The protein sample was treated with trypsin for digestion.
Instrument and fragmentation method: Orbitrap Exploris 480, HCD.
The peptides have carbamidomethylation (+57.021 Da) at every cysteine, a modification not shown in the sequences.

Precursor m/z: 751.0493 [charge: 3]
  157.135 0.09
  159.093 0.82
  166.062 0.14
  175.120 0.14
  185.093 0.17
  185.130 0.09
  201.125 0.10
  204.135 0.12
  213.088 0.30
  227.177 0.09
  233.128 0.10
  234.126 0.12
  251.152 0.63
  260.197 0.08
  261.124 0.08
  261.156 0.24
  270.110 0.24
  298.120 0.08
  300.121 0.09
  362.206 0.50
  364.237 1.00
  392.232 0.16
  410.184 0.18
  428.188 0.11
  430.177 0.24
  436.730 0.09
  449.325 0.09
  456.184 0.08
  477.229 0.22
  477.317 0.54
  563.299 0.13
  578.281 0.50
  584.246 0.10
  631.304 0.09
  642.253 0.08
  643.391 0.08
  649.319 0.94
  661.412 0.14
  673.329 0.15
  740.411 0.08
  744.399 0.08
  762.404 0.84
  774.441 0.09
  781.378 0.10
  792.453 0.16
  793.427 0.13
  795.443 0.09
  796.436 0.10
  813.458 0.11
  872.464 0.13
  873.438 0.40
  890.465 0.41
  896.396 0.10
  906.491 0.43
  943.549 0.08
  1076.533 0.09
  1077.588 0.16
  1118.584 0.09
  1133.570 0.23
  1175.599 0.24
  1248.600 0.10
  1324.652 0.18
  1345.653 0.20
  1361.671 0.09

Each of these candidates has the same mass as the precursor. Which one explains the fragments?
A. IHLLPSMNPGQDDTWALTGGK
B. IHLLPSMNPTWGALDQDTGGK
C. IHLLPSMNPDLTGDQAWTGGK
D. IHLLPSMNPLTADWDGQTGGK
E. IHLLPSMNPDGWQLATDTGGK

E = IHLLPSMNPDGWQLATDTGGK. Counting the matched b and y ions gives 12 for A, 13 for B, 14 for C, 12 for D and 22 for E.

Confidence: 99%
Annotated peaks: internal LA-28 157.14, imm W 159.09, internal PS 185.09, internal LA 185.13, y2 204.14, internal PD 213.09, internal LL 227.18, b2 251.15, y3 261.16, internal PDG 270.11, y4 362.21, b3 364.24, internal PSMN 430.18, y9-18^2 436.73, a4 449.33, y5 477.23, b4 477.32, y6 578.28, internal PDGWQ 584.25, y7-18 631.30, b6-18 643.39, y7 649.32, b6 661.41, y13^2 673.33, y8-18 744.40, y8 762.40, b7-18 774.44, b7 792.45, y9-18 872.46, y9-17 873.44, y9 890.47, b8 906.49, y10 1076.53, b10 1118.58, y11 1133.57, b11 1175.60, y12 1248.60, y13 1345.65, b12 1361.67